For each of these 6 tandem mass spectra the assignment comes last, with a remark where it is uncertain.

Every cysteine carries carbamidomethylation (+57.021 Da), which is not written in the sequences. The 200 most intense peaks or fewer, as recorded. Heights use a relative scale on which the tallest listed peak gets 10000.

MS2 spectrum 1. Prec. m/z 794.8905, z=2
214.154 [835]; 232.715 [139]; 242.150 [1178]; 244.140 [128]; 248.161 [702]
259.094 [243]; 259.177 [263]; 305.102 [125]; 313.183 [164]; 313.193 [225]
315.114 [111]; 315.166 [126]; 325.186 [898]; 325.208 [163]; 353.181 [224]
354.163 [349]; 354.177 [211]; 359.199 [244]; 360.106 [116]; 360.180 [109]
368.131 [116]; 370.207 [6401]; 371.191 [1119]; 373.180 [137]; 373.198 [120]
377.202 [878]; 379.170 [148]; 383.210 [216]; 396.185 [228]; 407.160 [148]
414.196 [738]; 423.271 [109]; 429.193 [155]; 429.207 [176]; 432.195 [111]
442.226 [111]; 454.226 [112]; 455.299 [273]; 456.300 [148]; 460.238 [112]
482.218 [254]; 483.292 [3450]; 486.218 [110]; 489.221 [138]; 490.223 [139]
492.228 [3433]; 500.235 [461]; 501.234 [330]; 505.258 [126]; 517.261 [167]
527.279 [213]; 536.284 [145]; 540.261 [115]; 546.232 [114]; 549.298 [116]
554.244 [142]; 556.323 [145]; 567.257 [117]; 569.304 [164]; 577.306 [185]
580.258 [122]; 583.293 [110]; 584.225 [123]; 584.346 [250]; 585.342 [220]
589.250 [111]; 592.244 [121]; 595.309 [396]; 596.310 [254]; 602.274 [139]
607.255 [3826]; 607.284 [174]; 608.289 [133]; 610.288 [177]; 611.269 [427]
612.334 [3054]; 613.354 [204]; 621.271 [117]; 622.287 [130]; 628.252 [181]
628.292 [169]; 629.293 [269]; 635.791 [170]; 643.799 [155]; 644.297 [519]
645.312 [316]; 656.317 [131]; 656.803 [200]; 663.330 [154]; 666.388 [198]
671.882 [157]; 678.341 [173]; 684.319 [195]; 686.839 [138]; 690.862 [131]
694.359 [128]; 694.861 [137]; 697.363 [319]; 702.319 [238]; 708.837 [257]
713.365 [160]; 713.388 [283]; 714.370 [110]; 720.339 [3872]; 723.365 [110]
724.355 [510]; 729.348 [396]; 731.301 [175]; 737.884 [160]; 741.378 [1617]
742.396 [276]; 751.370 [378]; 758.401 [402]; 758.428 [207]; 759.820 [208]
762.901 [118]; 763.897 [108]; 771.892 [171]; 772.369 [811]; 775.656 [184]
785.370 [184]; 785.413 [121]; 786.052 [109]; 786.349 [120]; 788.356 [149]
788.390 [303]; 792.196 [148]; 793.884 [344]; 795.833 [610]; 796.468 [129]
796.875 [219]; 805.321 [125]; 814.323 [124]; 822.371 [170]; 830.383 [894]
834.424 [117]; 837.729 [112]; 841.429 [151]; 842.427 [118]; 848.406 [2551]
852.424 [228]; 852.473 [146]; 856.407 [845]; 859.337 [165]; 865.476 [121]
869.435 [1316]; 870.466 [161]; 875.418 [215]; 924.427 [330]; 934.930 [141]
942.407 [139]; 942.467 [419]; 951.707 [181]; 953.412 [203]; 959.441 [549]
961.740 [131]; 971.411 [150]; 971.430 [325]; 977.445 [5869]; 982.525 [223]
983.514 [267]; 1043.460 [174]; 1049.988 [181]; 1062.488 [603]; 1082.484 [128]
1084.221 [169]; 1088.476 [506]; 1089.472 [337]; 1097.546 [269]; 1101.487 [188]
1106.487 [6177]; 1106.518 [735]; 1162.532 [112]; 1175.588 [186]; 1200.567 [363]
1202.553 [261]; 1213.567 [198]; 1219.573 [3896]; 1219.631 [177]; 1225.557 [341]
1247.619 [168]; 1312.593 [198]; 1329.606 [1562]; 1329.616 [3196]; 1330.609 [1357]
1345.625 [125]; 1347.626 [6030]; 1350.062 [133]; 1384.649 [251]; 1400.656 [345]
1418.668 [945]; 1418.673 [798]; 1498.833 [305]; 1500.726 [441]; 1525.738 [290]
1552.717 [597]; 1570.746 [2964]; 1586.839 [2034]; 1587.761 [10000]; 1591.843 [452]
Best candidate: AGLEAIGNQKDTDEK
Est. probability: 0.50
Not ruled out: AGLEAGINQKDTDEK 0.10
The peaks leave doubt about the order of one residue pair.
Identified fragments, assuming the first: 1347.63 = y12, 977.45 = y8, 607.26 = y5, 492.23 = y4, 1329.62 = y12-H2O, 612.33 = b7, 1330.61 = y12-H2O iso1, 242.15 = b3, 371.19 = b4, 214.15 = a3, 959.44 = y8-H2O, 1500.73 = y14-NH3, 1200.57 = y11-H2O, 1097.55 = b11, 353.18 = b4-H2O, 982.53 = b10, 489.22 = y8 2+, 442.23 = b5, 589.25 = y5-H2O

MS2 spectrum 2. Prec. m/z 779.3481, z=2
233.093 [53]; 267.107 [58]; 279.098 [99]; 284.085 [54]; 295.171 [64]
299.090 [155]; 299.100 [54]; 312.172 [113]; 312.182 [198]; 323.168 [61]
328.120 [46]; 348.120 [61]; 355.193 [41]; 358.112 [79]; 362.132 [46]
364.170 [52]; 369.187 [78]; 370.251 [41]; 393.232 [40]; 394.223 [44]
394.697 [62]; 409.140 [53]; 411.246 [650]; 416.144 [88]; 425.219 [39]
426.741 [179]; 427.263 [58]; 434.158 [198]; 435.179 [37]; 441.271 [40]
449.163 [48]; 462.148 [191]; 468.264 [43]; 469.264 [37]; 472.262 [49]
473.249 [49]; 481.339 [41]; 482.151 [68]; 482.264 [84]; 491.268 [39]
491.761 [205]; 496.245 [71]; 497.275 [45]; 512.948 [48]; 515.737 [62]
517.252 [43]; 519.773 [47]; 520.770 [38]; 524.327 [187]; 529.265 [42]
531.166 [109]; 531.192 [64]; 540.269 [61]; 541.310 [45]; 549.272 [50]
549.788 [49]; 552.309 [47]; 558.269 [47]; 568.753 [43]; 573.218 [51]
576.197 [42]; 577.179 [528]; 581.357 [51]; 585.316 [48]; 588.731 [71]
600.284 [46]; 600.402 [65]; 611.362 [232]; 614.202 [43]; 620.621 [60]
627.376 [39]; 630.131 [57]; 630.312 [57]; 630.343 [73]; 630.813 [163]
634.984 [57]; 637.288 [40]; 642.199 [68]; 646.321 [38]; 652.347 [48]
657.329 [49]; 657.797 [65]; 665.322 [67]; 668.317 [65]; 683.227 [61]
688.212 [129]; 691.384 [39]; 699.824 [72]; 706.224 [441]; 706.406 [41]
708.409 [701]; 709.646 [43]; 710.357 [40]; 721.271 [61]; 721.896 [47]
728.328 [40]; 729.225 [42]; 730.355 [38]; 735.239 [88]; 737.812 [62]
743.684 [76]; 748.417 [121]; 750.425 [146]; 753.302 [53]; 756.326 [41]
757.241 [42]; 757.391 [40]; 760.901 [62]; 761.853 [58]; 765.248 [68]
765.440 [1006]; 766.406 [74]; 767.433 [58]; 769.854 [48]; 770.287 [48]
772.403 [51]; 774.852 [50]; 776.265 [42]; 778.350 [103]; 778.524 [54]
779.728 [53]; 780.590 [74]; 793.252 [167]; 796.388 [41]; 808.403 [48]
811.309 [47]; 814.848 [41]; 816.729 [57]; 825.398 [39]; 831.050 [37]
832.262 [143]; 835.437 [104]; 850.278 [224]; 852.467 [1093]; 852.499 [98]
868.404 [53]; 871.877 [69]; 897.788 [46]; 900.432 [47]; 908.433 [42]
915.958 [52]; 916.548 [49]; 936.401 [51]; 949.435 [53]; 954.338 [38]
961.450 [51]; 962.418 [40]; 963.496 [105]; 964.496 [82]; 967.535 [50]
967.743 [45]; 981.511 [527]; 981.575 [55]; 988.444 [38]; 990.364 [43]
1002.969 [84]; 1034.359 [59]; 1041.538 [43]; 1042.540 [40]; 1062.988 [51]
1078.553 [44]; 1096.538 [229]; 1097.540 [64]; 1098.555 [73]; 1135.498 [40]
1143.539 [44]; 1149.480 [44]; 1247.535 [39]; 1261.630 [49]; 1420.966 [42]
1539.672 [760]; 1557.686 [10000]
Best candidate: WCDDYFFIVHR
Est. probability: 0.90
Not ruled out: n/a
Identified fragments: 1557.69 = p, 411.25 = y3, 577.18 = b4, 981.51 = y7, 1096.54 = y8, 312.18 = y2, 434.16 = a3, 462.15 = b3, 524.33 = y4, 1097.54 = y8 iso1, 540.27 = y8-NH3 2+, 1034.36 = b7, 1078.55 = y8-H2O, 394.22 = y3-NH3, 491.27 = y7 2+

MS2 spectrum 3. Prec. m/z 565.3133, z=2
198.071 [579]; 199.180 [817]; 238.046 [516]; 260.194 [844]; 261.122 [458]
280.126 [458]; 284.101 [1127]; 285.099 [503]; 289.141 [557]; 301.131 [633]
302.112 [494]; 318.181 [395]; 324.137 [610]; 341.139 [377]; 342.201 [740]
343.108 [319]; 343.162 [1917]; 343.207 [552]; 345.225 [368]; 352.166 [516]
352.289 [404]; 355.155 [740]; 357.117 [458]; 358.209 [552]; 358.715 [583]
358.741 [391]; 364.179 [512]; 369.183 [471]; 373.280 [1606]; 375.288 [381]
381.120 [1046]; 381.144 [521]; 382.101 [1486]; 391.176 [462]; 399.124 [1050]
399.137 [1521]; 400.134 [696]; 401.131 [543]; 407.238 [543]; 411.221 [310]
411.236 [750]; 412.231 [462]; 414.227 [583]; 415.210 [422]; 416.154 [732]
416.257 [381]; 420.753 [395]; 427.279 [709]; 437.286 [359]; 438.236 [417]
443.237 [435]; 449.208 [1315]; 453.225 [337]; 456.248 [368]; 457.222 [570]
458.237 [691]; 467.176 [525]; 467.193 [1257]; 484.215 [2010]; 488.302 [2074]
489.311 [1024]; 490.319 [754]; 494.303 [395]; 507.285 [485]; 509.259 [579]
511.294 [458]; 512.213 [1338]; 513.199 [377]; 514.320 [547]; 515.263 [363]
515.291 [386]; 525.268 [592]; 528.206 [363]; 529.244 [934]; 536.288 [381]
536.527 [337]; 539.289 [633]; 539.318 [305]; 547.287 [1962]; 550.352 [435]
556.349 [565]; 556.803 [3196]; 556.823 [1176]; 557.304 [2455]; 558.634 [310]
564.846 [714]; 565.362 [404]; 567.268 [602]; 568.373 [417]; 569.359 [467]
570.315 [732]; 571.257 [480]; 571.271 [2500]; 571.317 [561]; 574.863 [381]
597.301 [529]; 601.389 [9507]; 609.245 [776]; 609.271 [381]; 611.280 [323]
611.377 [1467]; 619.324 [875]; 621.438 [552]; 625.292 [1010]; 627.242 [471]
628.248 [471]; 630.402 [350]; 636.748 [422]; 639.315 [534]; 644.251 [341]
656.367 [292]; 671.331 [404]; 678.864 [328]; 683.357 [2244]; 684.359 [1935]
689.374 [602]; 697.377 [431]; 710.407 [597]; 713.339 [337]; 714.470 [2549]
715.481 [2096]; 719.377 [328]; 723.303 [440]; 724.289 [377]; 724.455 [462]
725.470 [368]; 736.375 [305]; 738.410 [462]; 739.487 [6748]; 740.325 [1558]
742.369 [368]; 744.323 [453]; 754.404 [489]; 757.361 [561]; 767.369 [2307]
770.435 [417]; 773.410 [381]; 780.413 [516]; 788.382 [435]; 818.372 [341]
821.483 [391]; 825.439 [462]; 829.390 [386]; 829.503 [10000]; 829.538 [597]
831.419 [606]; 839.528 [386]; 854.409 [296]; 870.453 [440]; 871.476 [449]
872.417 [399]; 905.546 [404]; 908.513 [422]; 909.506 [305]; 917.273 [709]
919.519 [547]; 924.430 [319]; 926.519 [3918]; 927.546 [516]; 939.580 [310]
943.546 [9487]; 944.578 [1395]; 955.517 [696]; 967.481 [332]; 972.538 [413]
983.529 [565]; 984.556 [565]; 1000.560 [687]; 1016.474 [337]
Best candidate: WNDILDLLK
Est. probability: 0.99
Not ruled out: n/a
Identified fragments: 829.50 = y7, 601.39 = y5, 943.55 = y8, 926.52 = y8-NH3, 556.80 = p-NH3 2+, 714.47 = y6, 557.30 = p-NH3 2+ iso1, 488.30 = y4, 343.16 = int NDI, 373.28 = y3, 740.33 = b6-NH3, 512.21 = b4-NH3, 284.10 = b2-NH3, 399.12 = b3-NH3, 625.29 = b5-NH3, 529.24 = b4, 260.19 = y2, 342.20 = int DIL, 416.15 = b3, 301.13 = b2, 983.53 = b8, 757.36 = b6, 870.45 = b7, 456.25 = int NDIL

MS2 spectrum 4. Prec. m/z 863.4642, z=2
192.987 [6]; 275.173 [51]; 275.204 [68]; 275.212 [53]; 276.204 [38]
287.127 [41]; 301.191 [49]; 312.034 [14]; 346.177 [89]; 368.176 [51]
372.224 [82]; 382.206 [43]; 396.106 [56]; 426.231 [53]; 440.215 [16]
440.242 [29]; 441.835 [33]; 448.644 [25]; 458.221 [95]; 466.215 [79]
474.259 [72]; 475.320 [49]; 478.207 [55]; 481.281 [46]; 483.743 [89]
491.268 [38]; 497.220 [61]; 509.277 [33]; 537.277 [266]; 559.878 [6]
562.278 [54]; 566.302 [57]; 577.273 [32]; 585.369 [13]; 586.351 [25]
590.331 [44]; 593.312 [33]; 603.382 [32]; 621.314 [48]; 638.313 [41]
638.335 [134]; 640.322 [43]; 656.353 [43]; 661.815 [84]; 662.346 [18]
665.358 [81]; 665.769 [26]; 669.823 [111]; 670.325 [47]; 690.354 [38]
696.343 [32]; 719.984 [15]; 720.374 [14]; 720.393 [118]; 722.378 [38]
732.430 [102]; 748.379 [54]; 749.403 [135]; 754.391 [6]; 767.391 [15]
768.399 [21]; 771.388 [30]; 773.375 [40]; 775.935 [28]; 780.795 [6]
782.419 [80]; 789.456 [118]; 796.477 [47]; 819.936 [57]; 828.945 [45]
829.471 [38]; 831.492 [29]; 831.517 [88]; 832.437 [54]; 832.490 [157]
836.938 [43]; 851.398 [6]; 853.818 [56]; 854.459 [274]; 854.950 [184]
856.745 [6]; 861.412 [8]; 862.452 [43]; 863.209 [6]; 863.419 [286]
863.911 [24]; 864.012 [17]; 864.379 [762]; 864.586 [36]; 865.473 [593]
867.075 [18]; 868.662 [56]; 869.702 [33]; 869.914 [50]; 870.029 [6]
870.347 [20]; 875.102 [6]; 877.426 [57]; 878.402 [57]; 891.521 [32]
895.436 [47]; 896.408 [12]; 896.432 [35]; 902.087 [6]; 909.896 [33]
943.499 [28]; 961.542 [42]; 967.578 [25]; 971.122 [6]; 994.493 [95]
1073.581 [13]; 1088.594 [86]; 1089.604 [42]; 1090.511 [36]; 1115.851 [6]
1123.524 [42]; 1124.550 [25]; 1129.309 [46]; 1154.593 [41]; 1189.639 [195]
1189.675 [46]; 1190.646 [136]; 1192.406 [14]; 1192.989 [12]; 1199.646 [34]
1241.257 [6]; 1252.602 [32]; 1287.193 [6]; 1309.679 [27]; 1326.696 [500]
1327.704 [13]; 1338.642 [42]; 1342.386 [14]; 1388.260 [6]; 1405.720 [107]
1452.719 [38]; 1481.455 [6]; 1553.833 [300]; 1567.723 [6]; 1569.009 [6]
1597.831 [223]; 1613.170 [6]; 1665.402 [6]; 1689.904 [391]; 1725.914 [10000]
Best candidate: ATGGLHTQEVEQSLKK
Est. probability: 0.90
Not ruled out: n/a
Identified fragments: 1725.91 = p, 1326.70 = y11, 1553.83 = y14, 854.46 = p-H2O 2+, 537.28 = b6, 1189.64 = y10, 854.95 = p-NH3 2+, 1190.65 = y10 iso1, 638.34 = b7, 720.39 = y12 2+, 669.82 = b13 2+, 732.43 = y6, 994.49 = b10, 1088.59 = y9, 878.40 = b9-NH3, 877.43 = b9-H2O, 562.28 = b11 2+, 748.38 = b8-H2O, 275.21 = y2, 475.32 = y4, 670.33 = b13 2+ iso1, 895.44 = b9, 382.21 = b5-H2O, 1089.60 = y9 iso1, 1338.64 = b13, 1123.52 = b11, 896.43 = b9 iso1, 603.38 = y5, 831.49 = y7, 943.50 = y8-NH3, 1309.68 = y11-NH3, 586.35 = y5-NH3, 768.40 = y14-H2O 2+, 585.37 = y5-H2O, 1327.70 = y11 iso1

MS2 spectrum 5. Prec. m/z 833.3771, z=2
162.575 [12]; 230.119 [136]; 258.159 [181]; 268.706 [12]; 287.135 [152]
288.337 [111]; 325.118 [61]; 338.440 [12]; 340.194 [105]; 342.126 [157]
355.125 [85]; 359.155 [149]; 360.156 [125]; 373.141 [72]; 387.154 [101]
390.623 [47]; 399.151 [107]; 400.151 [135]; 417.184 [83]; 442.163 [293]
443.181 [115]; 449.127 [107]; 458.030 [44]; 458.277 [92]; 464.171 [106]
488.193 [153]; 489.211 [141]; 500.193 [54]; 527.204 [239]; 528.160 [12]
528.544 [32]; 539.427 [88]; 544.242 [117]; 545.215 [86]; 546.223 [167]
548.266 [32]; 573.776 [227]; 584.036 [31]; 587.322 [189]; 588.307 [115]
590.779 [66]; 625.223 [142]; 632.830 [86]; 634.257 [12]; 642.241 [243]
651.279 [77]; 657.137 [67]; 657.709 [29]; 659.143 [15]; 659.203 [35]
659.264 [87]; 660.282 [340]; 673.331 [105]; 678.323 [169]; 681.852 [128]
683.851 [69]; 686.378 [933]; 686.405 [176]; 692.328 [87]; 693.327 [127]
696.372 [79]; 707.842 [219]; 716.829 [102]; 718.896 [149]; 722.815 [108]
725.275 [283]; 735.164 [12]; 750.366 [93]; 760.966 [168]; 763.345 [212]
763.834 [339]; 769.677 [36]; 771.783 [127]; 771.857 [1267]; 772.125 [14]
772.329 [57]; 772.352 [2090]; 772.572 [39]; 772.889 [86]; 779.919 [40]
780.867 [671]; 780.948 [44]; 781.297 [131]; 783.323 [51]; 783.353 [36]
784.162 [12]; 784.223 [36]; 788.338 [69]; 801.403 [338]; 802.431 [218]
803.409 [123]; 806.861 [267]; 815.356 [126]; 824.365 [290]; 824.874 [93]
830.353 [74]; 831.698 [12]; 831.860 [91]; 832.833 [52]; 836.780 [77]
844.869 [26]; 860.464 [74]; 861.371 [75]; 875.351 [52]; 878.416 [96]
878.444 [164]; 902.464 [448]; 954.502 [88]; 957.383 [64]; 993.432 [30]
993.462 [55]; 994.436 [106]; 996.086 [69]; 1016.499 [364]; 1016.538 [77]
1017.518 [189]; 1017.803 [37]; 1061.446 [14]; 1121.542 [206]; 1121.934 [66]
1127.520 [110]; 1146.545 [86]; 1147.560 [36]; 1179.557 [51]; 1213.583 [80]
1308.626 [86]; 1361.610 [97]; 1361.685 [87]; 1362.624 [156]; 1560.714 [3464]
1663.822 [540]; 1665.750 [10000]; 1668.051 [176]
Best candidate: TQEEGKDWSGTAGGSR
Est. probability: 0.60
Not ruled out: n/a
Identified fragments: 1665.75 = p, 824.37 = p-H2O 2+, 527.20 = b5-H2O, 1121.54 = y11, 342.13 = b3-NH3, 488.19 = b4, 359.16 = b3, 878.42 = y9, 824.87 = p-H2O 2+ iso1, 692.33 = y8, 545.22 = b5, 861.37 = y9-NH3, 788.34 = b7, 957.38 = b8-NH3, 993.43 = y10, 1061.45 = b9

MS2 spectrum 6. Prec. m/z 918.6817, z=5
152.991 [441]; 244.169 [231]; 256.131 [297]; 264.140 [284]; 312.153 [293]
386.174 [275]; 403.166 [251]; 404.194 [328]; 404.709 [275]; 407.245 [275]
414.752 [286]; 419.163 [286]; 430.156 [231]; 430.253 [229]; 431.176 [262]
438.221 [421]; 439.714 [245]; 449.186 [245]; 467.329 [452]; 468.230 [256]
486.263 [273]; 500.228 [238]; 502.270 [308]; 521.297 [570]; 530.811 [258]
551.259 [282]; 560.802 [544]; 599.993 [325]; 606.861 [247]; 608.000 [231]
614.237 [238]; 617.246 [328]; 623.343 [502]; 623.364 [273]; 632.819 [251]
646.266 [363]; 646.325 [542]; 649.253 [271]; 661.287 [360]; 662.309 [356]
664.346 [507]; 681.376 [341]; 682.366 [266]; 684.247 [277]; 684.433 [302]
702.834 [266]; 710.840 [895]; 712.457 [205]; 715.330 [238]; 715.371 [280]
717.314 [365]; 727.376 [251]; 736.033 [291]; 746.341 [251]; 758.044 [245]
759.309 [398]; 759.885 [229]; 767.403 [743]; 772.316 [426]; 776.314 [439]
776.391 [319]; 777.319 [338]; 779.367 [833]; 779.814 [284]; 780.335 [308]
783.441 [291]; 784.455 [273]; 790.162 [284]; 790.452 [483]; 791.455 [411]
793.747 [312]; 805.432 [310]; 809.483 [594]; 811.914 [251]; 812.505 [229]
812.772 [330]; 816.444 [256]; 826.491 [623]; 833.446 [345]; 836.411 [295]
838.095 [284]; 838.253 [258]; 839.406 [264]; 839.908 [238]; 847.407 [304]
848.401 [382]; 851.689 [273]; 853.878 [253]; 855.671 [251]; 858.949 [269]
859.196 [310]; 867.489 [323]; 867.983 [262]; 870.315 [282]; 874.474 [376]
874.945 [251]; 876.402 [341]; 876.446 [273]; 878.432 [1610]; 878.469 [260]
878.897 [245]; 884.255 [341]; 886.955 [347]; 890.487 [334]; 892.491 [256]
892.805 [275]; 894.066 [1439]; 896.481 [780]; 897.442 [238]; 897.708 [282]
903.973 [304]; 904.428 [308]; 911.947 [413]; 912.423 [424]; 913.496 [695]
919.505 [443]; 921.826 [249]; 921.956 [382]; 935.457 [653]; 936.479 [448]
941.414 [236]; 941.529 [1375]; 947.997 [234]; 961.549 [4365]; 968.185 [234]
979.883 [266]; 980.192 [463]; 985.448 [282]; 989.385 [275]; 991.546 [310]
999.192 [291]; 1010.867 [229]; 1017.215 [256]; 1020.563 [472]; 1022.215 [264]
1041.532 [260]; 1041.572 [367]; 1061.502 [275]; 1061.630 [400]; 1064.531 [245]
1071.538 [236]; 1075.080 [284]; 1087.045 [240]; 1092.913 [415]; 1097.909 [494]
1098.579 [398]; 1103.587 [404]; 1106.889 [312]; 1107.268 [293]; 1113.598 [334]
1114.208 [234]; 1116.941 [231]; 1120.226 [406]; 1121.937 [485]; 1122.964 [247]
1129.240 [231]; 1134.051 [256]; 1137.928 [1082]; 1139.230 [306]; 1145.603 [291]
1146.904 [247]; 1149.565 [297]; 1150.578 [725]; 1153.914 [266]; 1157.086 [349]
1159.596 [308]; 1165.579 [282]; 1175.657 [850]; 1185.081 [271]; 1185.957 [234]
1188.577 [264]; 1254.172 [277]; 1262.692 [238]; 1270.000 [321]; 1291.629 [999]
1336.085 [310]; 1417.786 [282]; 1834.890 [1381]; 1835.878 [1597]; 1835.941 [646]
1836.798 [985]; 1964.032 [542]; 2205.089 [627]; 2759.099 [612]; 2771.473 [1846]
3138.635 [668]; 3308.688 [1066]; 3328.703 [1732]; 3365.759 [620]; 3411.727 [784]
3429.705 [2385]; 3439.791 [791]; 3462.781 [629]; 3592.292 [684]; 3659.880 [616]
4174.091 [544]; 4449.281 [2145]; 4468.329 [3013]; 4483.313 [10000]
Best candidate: none found

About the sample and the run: Source species: Mus musculus. Proteins interacting with YBX1 were immunoprecipitated from total lysate of mouse bone marrow myeloma cells using a YBX1 antibody and identified by mass spectrometry. Recorded for this sample: material: bone marrow myeloma cells; treatment: immunoprecipitation with anti-YBX1 antibody; extract: YBX1 immunoprecipitate, in-gel trypsin digest. Proteins were proteolysed with trypsin. Instrument and fragmentation method: Q Exactive HF, CID.